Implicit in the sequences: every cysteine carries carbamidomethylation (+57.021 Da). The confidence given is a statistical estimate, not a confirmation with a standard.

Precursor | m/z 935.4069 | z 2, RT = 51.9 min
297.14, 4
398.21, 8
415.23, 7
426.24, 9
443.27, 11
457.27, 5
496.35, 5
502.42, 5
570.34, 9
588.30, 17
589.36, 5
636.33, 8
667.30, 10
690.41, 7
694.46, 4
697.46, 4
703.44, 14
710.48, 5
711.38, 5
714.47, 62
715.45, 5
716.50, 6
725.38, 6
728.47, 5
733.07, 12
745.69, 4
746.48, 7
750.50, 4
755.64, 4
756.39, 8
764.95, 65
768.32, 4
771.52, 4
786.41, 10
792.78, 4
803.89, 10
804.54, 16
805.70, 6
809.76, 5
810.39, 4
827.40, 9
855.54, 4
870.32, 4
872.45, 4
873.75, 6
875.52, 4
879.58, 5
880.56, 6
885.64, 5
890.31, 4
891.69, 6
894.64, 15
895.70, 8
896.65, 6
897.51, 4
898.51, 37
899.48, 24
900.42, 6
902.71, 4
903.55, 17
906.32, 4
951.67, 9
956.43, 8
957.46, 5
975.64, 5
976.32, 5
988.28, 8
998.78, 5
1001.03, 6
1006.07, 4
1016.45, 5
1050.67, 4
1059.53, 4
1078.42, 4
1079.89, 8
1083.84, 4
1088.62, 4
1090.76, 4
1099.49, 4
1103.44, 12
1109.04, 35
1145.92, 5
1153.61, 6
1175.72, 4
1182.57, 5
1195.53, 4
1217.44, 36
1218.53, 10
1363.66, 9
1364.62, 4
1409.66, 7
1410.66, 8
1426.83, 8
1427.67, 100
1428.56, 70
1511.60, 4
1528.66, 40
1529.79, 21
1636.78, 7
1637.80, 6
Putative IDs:
- GNAVTPINM(ox)ECGNFDSK - 0.99
PTMs: oxidation on M9 | Cleavages seen: 9 of 16 | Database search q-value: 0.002 | Precursor neutral mass: 1868.799 Da | Stretches of unproven order: G1-V4, P6-I7, G12-N13, F14-D15, S16-K17
Explained peaks:
| m/z | ion |
|---|---|
| 496.35 | y4 |
| 667.30 | y6 |
| 827.40 | y7 |
| 956.43 | y8 |
| 1103.44 | y9 |
| 1217.44 | y10 |
| 1427.67 | y12 |
| 714.47 | y12++ |
| 1528.66 | y13 |
| 764.95 | y13++ |
| 443.27 | b5 |
| 1636.78 | b15 |
| 810.39 | y7-NH3 |
| 1409.66 | y12-H2O |
| 1410.66 | y12-NH3 |
| 1511.60 | y13-NH3 |
| 426.24 | b5-NH3 |
| 636.33 | b7-NH3 |
| 415.23 | a5 |
| 957.46 | y8 isotope |
| 1218.53 | y10 isotope |
| 1428.56 | y12 isotope |
| 1529.79 | y13 isotope |
| 1637.80 | b15 isotope |

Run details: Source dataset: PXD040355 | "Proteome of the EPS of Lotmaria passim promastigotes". Late-log promastigotes were incubated 16 h in serum-free BHT. The supernatant was filtered and ultracentrifuged at 100,000 x g. The pellet was concentrated by short SDS-PAGE, in-gel trypsin digested, desalted on C18, and analysed by reversed-phase LC-MS/MS on an LTQ Orbitrap Velos. Conditions of this sample: organism: Lotmaria passim; material: extracellular polymeric substances with extracellular vesicles from promastigotes; time: late-log phase; extract: 100,000 x g ultracentrifugation pellet, in-gel trypsin digest. Protein cleavage by trypsin. Tandem mass spectra were obtained on LTQ Orbitrap Velos by means of CID fragmentation. Fragment m/z values are accurate only to about 0.5.